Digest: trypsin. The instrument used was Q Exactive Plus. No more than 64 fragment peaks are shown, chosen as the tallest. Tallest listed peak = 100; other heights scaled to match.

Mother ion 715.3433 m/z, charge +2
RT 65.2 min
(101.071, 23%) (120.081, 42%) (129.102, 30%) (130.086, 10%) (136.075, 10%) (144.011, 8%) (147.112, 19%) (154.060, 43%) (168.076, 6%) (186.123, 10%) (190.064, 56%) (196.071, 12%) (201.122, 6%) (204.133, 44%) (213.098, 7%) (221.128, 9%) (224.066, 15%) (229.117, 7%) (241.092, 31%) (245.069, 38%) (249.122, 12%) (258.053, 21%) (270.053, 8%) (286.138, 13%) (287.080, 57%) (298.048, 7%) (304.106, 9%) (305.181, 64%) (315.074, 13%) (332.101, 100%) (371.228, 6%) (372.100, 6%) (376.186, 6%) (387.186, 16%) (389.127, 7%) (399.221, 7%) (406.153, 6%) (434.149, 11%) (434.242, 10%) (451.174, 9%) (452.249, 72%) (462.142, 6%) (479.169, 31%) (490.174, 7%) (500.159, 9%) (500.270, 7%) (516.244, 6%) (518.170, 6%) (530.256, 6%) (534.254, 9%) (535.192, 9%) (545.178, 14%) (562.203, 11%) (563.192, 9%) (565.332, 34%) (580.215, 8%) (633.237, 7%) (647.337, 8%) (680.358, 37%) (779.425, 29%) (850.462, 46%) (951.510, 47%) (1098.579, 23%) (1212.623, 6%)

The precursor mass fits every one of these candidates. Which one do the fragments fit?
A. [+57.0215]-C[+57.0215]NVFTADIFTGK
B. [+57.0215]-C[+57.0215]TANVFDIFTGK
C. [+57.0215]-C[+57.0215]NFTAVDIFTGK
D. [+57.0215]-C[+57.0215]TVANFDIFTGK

Selected: C, [+57.0215]-C[+57.0215]NFTAVDIFTGK.

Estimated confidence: 85%
What each peak is: 120.081: imm F, 129.102: y1-H2O, 130.086: y1-NH3, 147.112: y1, 186.123: y2-H2O, 190.064: a1, 201.122: DI-CO internal, 204.133: y2, 221.128: FT-CO internal, 229.117: DI internal, 249.122: FT internal, 286.138: AVD internal, 304.106: a2, 305.181: y3, 315.074: b2-NH3, 332.101: b2, 376.186: DIF internal, 387.186: TAVD internal, 399.221: AVDI internal, 434.242: y4-H2O, 451.174: a3, 452.249: y4, 462.142: b3-NH3, 479.169: b3, 562.203: b4-H2O, 563.192: b4-NH3, 565.332: y5, 580.215: b4, 633.237: b5-H2O, 680.358: y6, 779.425: y7, 850.462: y8, 951.510: y9, 1098.579: y10, 1212.623: y11